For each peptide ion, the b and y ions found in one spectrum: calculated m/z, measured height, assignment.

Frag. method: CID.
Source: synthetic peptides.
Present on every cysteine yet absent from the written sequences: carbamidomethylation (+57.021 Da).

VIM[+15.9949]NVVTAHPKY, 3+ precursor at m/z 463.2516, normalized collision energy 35
182.081 19 y1
204.118 1 y3^2
213.160 60 b2
308.166 5 y5^2
310.176 9 y2
358.690 32 y6^2
360.195 30 b3
407.229 51 y3
408.224 60 y7^2
457.758 1 y8^2
474.238 7 b4
491.263 14 b9^2
514.780 114 y9^2
539.789 1 b10^2
544.288 14 y4
573.307 42 b5
588.298 999 y10^2
603.837 21 b11^2
615.325 16 y5
644.840 130 y11^2
672.375 8 b6
716.373 63 y6
773.423 1 b7
815.441 44 y7
844.460 3 b8
914.509 6 y8
981.519 1 b9
1028.552 2 y9

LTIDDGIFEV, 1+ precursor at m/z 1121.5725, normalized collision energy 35
328.223 3 b3
394.197 72 y3
443.250 74 b4
507.281 17 y4
558.277 142 b5
564.303 71 y5
615.298 199 b6
679.330 136 y6
728.383 631 b7
794.357 230 y7
875.451 533 b8
907.441 213 y8
1004.494 999 b9
1008.488 24 y9

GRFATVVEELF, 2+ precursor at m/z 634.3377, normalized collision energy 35
214.130 4 b2
267.145 8 b5^2
279.170 58 y2
361.198 7 b3
366.214 7 b7^2
408.213 26 y3
430.735 18 b8^2
432.235 25 b4
495.256 340 b9^2
533.283 54 b5
551.798 999 b10^2
605.827 210 y10^2
731.420 175 b7
735.392 25 y6
836.440 9 y7
860.462 82 b8
907.477 2 y8
989.505 229 b9
1054.546 2 y9
1102.589 98 b10

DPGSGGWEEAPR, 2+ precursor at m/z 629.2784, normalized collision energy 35
213.087 89 b2
270.108 94 b3
272.172 289 y2
343.209 304 y3
357.140 251 b4
394.190 12 y6^2
414.162 151 b5
451.212 16 y8^2
471.183 178 b6
472.251 325 y4
523.239 307 y10^2
571.765 692 y11^2
601.294 490 y5
657.263 265 b7
786.305 159 b8
787.373 357 y6
844.395 407 y7
901.416 999 y8
915.348 249 b9
986.385 313 b10
988.448 298 y9
1045.470 252 y10
1083.438 12 b11
1142.522 1 y11

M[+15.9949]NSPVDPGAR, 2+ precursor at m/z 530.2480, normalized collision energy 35
175.119 10 y1
246.156 10 y2
258.132 1 y5^2
262.086 340 b2
303.178 6 y3
307.666 1 y6^2
349.118 344 b3
356.193 24 y7^2
399.709 37 y8^2
400.230 999 y4
446.170 5 b4
456.730 1 y9^2
515.257 137 y5
545.239 54 b5
614.326 20 y6
660.266 587 b6
711.378 854 y7
757.319 1 b7
798.410 221 y8
814.340 4 b8
885.377 19 b9
912.453 12 y9

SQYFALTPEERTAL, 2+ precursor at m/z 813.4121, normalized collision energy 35
304.187 7 y3
379.161 87 b3
408.217 2 y7^2
458.740 8 y8^2
460.288 90 y4
515.282 1 y9^2
526.230 57 b4
589.330 285 y5
597.267 146 b5
624.335 10 y11^2
705.867 118 y12^2
710.351 311 b6
712.346 63 b12^2
718.373 28 y6
747.865 586 b13^2
815.426 360 y7
908.451 6 b8
916.473 999 y8
1029.557 357 y9
1037.494 21 b9
1100.595 280 y10
1166.536 34 b10
1247.663 157 y11
1322.638 35 b11
1410.726 75 y12
1423.685 11 b12
1494.722 2 b13
1538.785 1 y13

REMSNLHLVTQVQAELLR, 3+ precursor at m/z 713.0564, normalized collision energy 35
201.147 2 y3^2
209.099 2 b3^2
252.615 6 b4^2
286.151 9 b2
288.203 42 y2
301.187 12 y5^2
365.216 8 y6^2
366.179 19 b6^2
401.287 88 y3
414.751 16 y7^2
417.191 12 b3
434.708 999 b7^2
478.780 16 y8^2
491.250 949 b8^2
504.223 10 b4
529.304 32 y9^2
530.330 137 y4
540.785 706 b9^2
591.308 210 b10^2
601.367 181 y5
618.266 97 b5
635.380 44 y11^2
655.338 389 b11^2
703.909 211 y12^2
704.872 590 b12^2
729.425 358 y6
731.350 335 b6
760.451 41 y13^2
768.901 219 b13^2
804.420 106 b14^2
817.473 25 y14^2
828.494 299 y7
860.989 36 y15^2
868.409 223 b7
925.483 130 b16^2
926.509 47 y16^2
956.552 338 y8
982.025 130 b17^2
991.030 27 y17^2
1057.600 563 y9
1080.562 60 b9
1156.668 329 y10
1181.609 13 b10
1269.753 138 y11
1309.668 8 b11
1406.811 7 y12

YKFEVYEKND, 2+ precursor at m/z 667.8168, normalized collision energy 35
248.088 97 y2
292.166 300 b2
376.183 270 y3
384.182 7 y6^2
415.708 3 b6^2
439.234 165 b3
480.229 4 b7^2
505.225 177 y4
522.238 23 y8^2
544.277 61 b8^2
568.277 141 b4
586.285 156 y9^2
601.298 640 b9^2
668.289 2 y5
767.357 330 y6
830.408 215 b6
896.400 315 y7
959.451 336 b7
1043.468 999 y8
1087.546 318 b8
1171.563 4 y9
1201.589 8 b9

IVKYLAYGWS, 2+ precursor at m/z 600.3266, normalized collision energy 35
213.160 119 b2
292.129 101 y2
309.205 1 b5^2
341.255 91 b3
349.151 127 y3
426.255 5 b7^2
454.766 7 b8^2
494.250 66 y8^2
504.318 70 b4
512.214 812 y4
547.805 406 b9^2
583.251 500 y5
617.402 484 b5
688.439 999 b6
696.335 55 y6
851.503 624 b7
859.398 455 y7
908.524 203 b8
987.493 682 y8
1086.562 29 y9
1094.603 35 b9

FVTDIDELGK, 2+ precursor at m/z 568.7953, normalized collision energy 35
204.134 14 y2
247.144 189 b2
317.218 17 y3
337.690 1 y6^2
348.192 37 b3
395.203 1 y7^2
445.727 37 y8^2
446.261 32 y4
463.219 27 b4
495.261 5 y9^2
561.288 102 y5
576.303 12 b5
674.372 53 y6
691.330 16 b6
789.399 111 y7
820.372 13 b7
890.447 999 y8
933.456 26 b8
989.515 16 y9
990.478 14 b9

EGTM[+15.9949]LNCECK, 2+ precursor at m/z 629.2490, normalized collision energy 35
187.071 2 b2
288.119 7 b3
307.143 277 y2
412.175 1 y6^2
435.154 28 b4
436.186 159 y3
485.693 157 y7^2
536.217 235 y8^2
548.238 56 b5
564.728 38 y9^2
596.217 541 y4
662.281 24 b6
710.260 999 y5
822.312 14 b7
823.344 532 y6
951.355 42 b8
970.379 54 y7
1071.427 6 y8
1111.385 30 b9

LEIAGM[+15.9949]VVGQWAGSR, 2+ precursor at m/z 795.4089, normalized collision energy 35
243.134 48 b2
262.151 24 y2
319.172 160 y3
356.218 73 b3
381.188 10 y7^2
390.210 189 y4
427.255 60 b4
480.257 27 y9^2
484.277 35 b5
576.289 383 y5
582.285 73 y11^2
631.312 162 b6
674.346 374 y13^2
704.347 207 y6
730.380 348 b7
738.867 216 y14^2
761.369 999 y7
829.449 355 b8
860.437 453 y8
886.470 102 b9
959.506 267 y9
1014.529 216 b10
1106.541 97 y10
1163.563 391 y11
1200.608 182 b11
1234.600 263 y12
1271.645 276 b12
1328.667 65 b13
1347.684 47 y13
1415.699 88 b14
1476.726 8 y14

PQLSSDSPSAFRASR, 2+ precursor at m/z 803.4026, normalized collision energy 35
226.119 20 b2
262.151 13 y2
333.188 26 y3
339.203 82 b3
397.717 24 y7^2
426.235 35 b4
446.243 22 y8^2
489.289 20 y4
489.759 450 y9^2
513.267 21 b5
590.789 18 y11^2
628.294 588 b6
634.305 39 y12^2
636.358 22 y5
637.312 7 b12^2
690.847 86 y13^2
707.395 27 y6
715.326 41 b7
716.347 35 b14^2
754.876 80 y14^2
794.427 609 y7
891.480 59 y8
899.411 14 b9
970.448 6 b10
978.512 999 y9
1093.538 8 y10
1180.571 4 y11
1267.603 30 y12
1273.617 25 b12
1344.654 14 b13
1380.687 6 y13
1431.686 52 b14